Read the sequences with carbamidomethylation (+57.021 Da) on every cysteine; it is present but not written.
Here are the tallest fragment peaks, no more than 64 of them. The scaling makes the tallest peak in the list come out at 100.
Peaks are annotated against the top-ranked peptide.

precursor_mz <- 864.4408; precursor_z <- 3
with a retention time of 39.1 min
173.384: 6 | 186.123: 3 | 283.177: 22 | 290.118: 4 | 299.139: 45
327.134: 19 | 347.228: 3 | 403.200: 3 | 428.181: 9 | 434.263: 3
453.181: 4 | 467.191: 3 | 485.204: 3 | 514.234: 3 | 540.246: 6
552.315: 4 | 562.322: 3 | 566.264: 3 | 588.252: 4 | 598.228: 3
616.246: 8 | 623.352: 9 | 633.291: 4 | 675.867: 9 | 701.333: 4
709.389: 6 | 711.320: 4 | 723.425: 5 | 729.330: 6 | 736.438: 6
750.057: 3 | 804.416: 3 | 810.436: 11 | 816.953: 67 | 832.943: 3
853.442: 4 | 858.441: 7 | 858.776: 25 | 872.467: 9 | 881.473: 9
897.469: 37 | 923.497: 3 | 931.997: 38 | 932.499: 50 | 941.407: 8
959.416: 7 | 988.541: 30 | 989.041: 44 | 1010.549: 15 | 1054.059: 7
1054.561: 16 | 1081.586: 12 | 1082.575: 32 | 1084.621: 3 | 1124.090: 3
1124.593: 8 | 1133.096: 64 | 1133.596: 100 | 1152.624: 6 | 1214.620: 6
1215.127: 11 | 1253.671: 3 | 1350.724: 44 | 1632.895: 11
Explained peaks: y3 at 347.228 | y4 at 434.263 | y5 at 562.322 | y6 at 709.389 | y7 at 810.436 | y8 at 897.469 | y9 at 1010.549 | y10 at 1081.586 | y11 at 1152.624 | y12 at 1253.671 | y13 at 1350.724 | y13^2 at 675.867 | y16 at 1632.895 | y16^2 at 816.953 | y17^2 at 881.473 | y18^2 at 931.997 | y19^2 at 988.541 | y20^2 at 1054.059 | y21^2 at 1082.575 | y22^2 at 1133.096 | y23^2 at 1214.620 | b2 at 327.134 | b3 at 428.181 | b4 at 485.204 | b5 at 616.246 | b6 at 729.330 | b8 at 959.416 | y17-18^2 at 872.467 | y22-18^2 at 1124.090 | y22-17^2 at 1124.593 | b4-18 at 467.191 | b5-18 at 598.228 | b6-18 at 711.320 | b8-18 at 941.407 | a2 at 299.139 | a5 at 588.252 | a6 at 701.333 | precursor-18^3 at 858.441 | precursor-17^3 at 858.776 | int GK at 186.123 | int PGK at 283.177 | int TGM at 290.118 | int TGMI at 403.200 | int YTGM at 453.181 | int PGKPTA at 552.315 | y18^2 M+1 at 932.499 | y19^2 M+1 at 989.041 | y20^2 M+1 at 1054.561 | y22^2 M+1 at 1133.596 | y23^2 M+1 at 1215.127
Proposed peptide: YYTGMITEPGKPTAAISTFQSSLK (prob. 0.99)
Chemical formula: C117H183N27O37S
Calculated monoisotopic mass: 2590.2989 Da
Intensity explained: 94%
Backbone bonds with an ion: 19 of 23
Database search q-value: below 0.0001
Taxon: Ferrimicrobium acidiphilum
Residues the ladder does not order: P9-K11, S22-K24

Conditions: The sample was sourced from Ferrimicrobium acidiphilum DSM 19497. Cells lysed in 1% SDS with sonication, reduced with TCEP, alkylated with iodoacetamide, chloroform-methanol precipitated, trypsin digested, SepPak cleaned, basic reverse phase fractionated into 12 fractions; nano C18 LC on Orbitrap Fusion, DDA HCD. Experimental condition: strain: DSM 19497; material: cells. Protein digestion was performed with trypsin. Instrument: Orbitrap Fusion; fragmentation: HCD.